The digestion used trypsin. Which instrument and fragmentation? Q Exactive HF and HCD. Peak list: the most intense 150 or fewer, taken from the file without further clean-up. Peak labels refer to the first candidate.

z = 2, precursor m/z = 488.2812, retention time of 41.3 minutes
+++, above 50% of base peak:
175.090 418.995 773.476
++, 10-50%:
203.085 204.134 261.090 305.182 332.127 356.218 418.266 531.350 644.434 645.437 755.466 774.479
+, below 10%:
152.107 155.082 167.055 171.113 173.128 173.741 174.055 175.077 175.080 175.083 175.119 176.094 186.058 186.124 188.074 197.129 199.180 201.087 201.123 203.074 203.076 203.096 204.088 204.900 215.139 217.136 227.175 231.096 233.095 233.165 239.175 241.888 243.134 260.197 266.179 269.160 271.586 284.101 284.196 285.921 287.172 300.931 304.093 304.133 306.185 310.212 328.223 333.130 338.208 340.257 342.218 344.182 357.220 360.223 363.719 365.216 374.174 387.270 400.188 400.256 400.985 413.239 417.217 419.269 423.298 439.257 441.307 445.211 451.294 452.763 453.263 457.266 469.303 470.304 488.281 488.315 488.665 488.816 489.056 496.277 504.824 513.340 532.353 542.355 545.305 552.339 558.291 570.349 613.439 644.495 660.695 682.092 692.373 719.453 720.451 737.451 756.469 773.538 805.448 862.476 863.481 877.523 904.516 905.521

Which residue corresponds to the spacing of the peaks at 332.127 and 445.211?
The spacing comes out at 113.084. That corresponds to leucine or isoleucine (L/I), residue mass 113.084.

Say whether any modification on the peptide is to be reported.
No, none to report.

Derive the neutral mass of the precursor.
974.548 Da = 2 × (m/z − 1.00728).

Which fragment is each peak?
204.13 = y2, 305.18 = y3, 418.27 = y4, 531.35 = y5, 266.18 = y5 2+, 644.43 = y6, 773.48 = y7, 904.52 = y8, 452.76 = y8 2+, 203.09 = b2, 332.13 = b3, 445.21 = b4, 558.29 = b5, 186.12 = y2-H2O, 287.17 = y3-H2O, 400.26 = y4-H2O, 201.12 = y4-NH3 2+, 513.34 = y5-H2O, 755.47 = y7-H2O, 175.09 = a2, 304.13 = a3, 417.22 = a4, 488.28 = precursor 2+, 197.13 = int LT-H2O, 199.18 = int LI-CO, 215.14 = int LT, 227.18 = int LI, 233.10 = int ME-CO, 243.13 = int EL, 261.09 = int ME, 310.21 = int ILT-H2O, 328.22 = int ILT, 338.21 = int ELI-H2O, 340.26 = int LIL, 356.22 = int ELI, 374.17 = int MEL, 441.31 = int LILT, 469.30 = int ELIL, 176.09 = a2 isotope, 204.09 = b2 isotope, 306.19 = y3 isotope, 333.13 = b3 isotope, 357.22 = int ELI isotope, 419.27 = y4 isotope, 453.26 = y8 2+ isotope, 470.30 = int ELIL isotope, 532.35 = y5 isotope, 645.44 = y6 isotope, 756.47 = y7-H2O isotope, 774.48 = y7 isotope, 905.52 = y8 isotope

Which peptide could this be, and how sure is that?
AMELILTGK
Est. probability: 99%

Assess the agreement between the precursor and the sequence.
The error is +0.8 ppm relative to the theoretical m/z of 488.2808.